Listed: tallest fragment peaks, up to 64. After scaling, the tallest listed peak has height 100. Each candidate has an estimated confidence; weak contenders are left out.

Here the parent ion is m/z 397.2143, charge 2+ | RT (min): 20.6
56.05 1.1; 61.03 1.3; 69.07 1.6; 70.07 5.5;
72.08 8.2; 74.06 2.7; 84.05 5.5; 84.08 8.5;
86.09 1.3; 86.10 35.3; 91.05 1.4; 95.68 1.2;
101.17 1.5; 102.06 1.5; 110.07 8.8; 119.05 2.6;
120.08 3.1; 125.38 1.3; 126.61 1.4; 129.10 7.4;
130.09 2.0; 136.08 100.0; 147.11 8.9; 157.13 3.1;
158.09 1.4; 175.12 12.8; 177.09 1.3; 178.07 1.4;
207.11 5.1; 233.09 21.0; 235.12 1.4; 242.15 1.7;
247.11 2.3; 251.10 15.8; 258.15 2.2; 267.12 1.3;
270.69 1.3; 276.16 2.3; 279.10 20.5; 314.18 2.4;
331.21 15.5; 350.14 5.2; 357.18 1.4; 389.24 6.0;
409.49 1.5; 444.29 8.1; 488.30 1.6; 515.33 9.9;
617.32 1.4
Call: YDALGVR (confidence 0.90)
Mods: none | Calculated monoisotopic mass: 792.4130 Da | Precursor error: +1.3 ppm | Explained intensity: 66% | Cleavages seen: 4 of 6 | Measured neutral mass: 792.414 Da | Order not shown by the fragments: Y1-D2, G5-V6
Peak assignments:
- y(1), 175.12
- y(3), 331.21
- y(4), 444.29
- y(5), 515.33
- b(2), 279.10
- b(3), 350.14
- y(1)-17, 158.09
- y(3)-17, 314.18
- a(2), 251.10
- internal ALG, 242.15
- internal DALG, 357.18
- immonium V, 72.08
- immonium L/I, 86.10
- immonium Y, 136.08

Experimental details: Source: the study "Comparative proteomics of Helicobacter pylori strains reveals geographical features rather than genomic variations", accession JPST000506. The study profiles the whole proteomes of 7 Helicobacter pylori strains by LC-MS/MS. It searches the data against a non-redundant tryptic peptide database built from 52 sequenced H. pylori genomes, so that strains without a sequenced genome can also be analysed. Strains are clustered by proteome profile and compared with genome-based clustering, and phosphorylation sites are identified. Enzymatic digestion was performed using trypsin.